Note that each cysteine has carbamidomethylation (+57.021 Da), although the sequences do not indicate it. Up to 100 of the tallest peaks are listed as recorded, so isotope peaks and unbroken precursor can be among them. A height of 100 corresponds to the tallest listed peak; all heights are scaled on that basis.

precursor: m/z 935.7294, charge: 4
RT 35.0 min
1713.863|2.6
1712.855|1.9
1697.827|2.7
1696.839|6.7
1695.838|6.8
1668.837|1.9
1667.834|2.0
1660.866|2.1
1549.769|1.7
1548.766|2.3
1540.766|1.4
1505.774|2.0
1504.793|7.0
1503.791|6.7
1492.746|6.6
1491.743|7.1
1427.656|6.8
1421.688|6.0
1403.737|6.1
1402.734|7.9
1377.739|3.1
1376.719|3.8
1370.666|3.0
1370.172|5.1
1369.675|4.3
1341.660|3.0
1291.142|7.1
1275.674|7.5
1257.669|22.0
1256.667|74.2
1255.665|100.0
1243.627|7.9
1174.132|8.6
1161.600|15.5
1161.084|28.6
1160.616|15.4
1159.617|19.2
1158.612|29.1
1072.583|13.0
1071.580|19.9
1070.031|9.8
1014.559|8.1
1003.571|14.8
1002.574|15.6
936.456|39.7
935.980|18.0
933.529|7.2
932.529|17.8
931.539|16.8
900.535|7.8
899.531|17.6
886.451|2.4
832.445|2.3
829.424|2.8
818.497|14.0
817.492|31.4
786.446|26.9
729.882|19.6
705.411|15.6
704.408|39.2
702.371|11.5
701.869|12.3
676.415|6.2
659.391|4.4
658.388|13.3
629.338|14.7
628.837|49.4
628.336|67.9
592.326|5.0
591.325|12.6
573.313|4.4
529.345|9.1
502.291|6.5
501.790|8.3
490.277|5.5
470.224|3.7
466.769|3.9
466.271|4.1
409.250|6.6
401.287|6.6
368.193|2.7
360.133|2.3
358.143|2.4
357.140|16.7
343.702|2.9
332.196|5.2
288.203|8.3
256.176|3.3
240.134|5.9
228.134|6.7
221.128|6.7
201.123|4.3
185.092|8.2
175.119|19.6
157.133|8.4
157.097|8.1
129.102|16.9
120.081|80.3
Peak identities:
| m/z | ion |
|---|---|
| 120.081 | b2-NH3 2+ |
| 129.102 | internal-GV-CO |
| 157.097 | internal-GV |
| 175.119 | y1 |
| 185.092 | internal-PS |
| 201.123 | internal-VT |
| 228.134 | internal-LN |
| 256.176 | b2 |
| 288.203 | y2 |
| 343.702 | b6-H2O 2+ |
| 357.140 | internal-PSGD |
| 358.143 | internal-PSGD iso1 |
| 401.287 | y3 |
| 409.250 | b7 2+ |
| 466.271 | b8 2+ |
| 466.769 | b8 2+ iso1 |
| 470.224 | internal-PSGDI |
| 490.277 | b4 |
| 501.790 | b9 2+ |
| 502.291 | b9 2+ iso1 |
| 529.345 | y4 |
| 573.313 | b5-H2O |
| 591.325 | b5 |
| 592.326 | b5 iso1 |
| 628.336 | y11 2+ |
| 628.837 | y11 2+ iso1 |
| 629.338 | y11 2+ iso2 |
| 658.388 | y5 |
| 659.391 | y5 iso1 |
| 676.415 | a6 |
| 701.869 | y12 2+ |
| 702.371 | y12 2+ iso1 |
| 704.408 | b6 |
| 705.411 | b6 iso1 |
| 786.446 | y6 |
| 817.492 | b7 |
| 818.497 | b7 iso1 |
| 899.531 | y7 |
| 900.535 | y7 iso1 |
| 931.539 | b8 |
| 1002.574 | b9 |
| 1003.571 | b9 iso1 |
| 1014.559 | y8 |
| 1071.580 | y9 |
| 1072.583 | y9 iso1 |
| 1158.612 | y10 |
| 1159.617 | y10 iso1 |
| 1160.616 | y10 iso2 |
| 1161.084 | b22-NH3 2+ |
| 1255.665 | y11 |
| 1256.667 | y11 iso1 |
| 1257.669 | y11 iso2 |
| 1275.674 | b12 |
| 1369.675 | y25 2+ |
| 1370.172 | y25 2+ iso1 |
| 1370.666 | y25 2+ iso2 |
| 1376.719 | b13 |
| 1402.734 | y12 |
| 1403.737 | y12 iso1 |
| 1491.743 | b14 |
| 1492.746 | b14 iso1 |
| 1503.791 | y13 |
| 1504.793 | y13 iso1 |
| 1548.766 | b15 |
| 1549.769 | b15 iso1 |
| 1667.834 | a16 |
| 1668.837 | a16 iso1 |
| 1695.838 | b16 |
| 1696.839 | b16 iso1 |
Peptide matches:
1. RVYATILNAGTN[Deamidated]TDGFKEQGVTFPSGDIQEQLIR (0.95)
Modifications: deamidation on N12; Monoisotopic mass: 3738.8853 Da; Share of listed intensity explained: 83%; Bond coverage: 25 of 33; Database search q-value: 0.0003; Organism: Homo sapiens; Residues whose order the peaks leave open: R1-V2, Y3-A4, G10-N12, K17-V21

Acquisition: The sample derives from Homo sapiens. For digestion, trypsin was used. MS2 fragmentation method: HCD.